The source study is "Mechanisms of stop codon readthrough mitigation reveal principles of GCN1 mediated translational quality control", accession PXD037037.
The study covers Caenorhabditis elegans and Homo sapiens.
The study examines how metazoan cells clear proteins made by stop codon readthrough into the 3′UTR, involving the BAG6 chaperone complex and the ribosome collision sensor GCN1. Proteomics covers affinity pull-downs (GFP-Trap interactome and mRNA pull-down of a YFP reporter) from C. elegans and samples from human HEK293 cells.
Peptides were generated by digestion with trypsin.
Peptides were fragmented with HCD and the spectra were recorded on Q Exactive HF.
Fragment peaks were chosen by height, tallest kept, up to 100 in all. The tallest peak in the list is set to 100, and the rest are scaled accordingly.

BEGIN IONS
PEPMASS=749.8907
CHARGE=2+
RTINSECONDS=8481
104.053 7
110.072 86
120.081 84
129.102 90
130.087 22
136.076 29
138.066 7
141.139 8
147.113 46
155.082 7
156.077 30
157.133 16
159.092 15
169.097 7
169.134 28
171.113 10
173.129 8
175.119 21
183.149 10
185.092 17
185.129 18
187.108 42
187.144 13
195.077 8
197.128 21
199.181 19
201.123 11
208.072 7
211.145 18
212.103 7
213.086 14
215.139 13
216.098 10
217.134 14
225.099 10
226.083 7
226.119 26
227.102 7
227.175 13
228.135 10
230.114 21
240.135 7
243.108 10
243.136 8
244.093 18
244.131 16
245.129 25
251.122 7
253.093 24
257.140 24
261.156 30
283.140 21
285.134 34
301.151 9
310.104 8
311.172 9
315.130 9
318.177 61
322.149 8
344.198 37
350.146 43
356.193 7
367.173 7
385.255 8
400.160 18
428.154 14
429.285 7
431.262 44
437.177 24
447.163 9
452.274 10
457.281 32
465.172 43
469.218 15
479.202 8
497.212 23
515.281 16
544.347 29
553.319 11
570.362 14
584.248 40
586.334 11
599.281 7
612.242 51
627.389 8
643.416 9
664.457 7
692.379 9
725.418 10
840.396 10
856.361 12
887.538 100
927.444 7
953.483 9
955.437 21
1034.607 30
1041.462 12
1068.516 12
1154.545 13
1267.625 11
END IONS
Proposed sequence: DPDHFPFVLLGNK [99%]
PTMs: none
Molecular formula: C71H103N17O19
Calculated mass: 1497.7616 Da
Error: +3.5 ppm
Intensity explained: 57%
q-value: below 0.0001
Residues whose order the peaks leave open: P6-F7
Peak identities: 110.072 is H immonium; 120.081 is F immonium; 129.102 is y1-H2O; 130.087 is y1-NH3; 147.113 is y1; 185.092 is a2; 195.077 is b2-H2O; 213.086 is b2; 244.131 is y2-NH3; 261.156 is y2; 301.151 is y3-NH3; 310.104 is b3-H2O; 318.177 is y3; 344.198 is internal PFV; 350.146 is internal PDH; 400.160 is internal DHF; 431.262 is y4; 437.177 is a4; 447.163 is b4-H2O; 457.281 is internal PFVL; 465.172 is b4; 469.218 is b8-H2O^2; 497.212 is internal PDHF; 544.347 is y5; 570.362 is internal PFVLL; 584.248 is a5; 586.334 is y10^2; 612.242 is b5; 627.389 is internal PFVLLG; 643.416 is y6; 692.379 is y12^2; 856.361 is b7; 887.538 is y8; 955.437 is b8; 1034.607 is y9; 1068.516 is b9